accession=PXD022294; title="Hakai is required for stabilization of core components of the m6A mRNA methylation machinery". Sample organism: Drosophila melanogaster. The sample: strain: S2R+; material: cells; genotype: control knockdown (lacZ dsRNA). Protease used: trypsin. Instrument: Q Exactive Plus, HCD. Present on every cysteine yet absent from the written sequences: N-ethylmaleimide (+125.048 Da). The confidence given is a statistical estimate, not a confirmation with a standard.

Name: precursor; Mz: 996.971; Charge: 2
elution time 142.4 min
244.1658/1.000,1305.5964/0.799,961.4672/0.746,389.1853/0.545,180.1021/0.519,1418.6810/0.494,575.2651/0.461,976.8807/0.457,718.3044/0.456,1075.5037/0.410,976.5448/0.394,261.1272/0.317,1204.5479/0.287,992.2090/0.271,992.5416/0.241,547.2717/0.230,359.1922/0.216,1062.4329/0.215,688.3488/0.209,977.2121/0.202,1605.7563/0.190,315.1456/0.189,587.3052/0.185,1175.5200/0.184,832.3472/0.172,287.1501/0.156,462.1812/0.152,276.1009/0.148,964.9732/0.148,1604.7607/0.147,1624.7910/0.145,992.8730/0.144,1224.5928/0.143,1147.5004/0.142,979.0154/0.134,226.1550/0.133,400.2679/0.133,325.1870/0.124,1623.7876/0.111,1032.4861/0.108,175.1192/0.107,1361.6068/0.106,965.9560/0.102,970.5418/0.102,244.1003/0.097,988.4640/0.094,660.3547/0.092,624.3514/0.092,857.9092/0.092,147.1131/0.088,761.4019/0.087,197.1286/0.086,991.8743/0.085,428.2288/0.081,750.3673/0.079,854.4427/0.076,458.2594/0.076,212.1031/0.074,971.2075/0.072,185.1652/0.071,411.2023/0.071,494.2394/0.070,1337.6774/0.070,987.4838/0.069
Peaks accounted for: y1 +K (147.1131); y2 +P (244.1658); y3 +D (359.1922); y4 +V (458.2594); y5 +E (587.3052); y6 +Y (750.3673); y8 +PN (961.4672); y9 +N (1075.5037); y10 +E (1204.5479); y11 +T (1305.5964); y12 +L (1418.6810); y13 +W (1604.7607); b2 +LM[Oxidation] (261.1272); b3 +Q (389.1853); b4 +W (575.2651); b5 +L (688.3488); b8 +TEN (1032.4861); y2-H2O (226.1550); y14-H2O++ (857.9092); b2-CH4SO (197.1286); b3-CH4SO (325.1870); b5-CH4SO (624.3514); b7-CH4SO (854.4427); a4 (547.2717); a5 (660.3547); precursor-CH4SO++ (964.9732); precursor-NH3++ (988.4640); internal NP (212.1031); internal M[Oxidation]Q (276.1009); internal QW-CO (287.1501); internal QW (315.1456); internal QWL (428.2288); internal M[Oxidation]QW (462.1812); internal PNYEVD (718.3044); y13 iso1 (1605.7563)
Top hit: LM[Oxidation]QWLTENPNYEVDPK
Posterior probability: 99%
PTMs: oxidation on M2
Theoretical neutral mass: 1991.9299 Da
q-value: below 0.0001
Protein match: Kismet, isoform C (kis, B7Z002)
Location: 4596-4611
Species: Drosophila melanogaster
Residues whose order the peaks leave open: L1-M2, P9-N10